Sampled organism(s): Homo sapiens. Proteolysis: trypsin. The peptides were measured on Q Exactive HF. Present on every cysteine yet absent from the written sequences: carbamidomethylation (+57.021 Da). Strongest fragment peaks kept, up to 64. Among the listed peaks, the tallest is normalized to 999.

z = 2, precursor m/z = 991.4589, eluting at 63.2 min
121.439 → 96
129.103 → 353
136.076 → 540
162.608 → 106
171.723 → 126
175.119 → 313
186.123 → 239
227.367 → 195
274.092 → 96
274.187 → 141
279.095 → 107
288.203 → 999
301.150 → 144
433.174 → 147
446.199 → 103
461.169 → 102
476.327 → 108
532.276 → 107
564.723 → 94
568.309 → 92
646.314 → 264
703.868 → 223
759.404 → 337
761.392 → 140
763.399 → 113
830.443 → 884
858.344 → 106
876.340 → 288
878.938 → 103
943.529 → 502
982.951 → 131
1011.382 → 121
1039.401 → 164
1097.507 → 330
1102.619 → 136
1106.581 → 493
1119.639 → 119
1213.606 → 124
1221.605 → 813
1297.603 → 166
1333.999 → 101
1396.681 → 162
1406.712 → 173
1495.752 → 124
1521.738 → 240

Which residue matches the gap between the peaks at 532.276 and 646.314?
They sit 114.038 apart, and that matches asparagine (N) (residue mass 114.043).

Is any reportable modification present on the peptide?
Yes - cyclisation to pyroglutamate on the N-terminus.

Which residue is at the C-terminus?
Residue: arginine (R).

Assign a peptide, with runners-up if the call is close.
1. (-17.03)-QDAYDGKDYIALNEDLR, 0.99

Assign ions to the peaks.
{"Y immonium": 136.076, "y1": 175.119, "int GK": 186.123, "int YD": 279.095, "y2": 288.203, "int DGK": 301.150, "a4": 433.174, "b4": 461.169, "y4": 532.276, "y5": 646.314, "y12++": 703.868, "y6": 759.404, "y13++": 761.392, "y7": 830.443, "b8": 876.340, "y8": 943.529, "parent-NH3++": 982.951, "b9": 1039.401, "y9": 1106.581, "y10": 1221.605, "y12": 1406.712, "y13": 1521.738}

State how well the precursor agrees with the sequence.
The deviation from the calculated m/z of 991.4605 is -1.6 ppm.

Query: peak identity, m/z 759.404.
At m/z 759.404 the ion is y6, which denotes the last 6 residues (LNEDLR), charge 1+.

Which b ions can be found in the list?
b4, b8 and b9.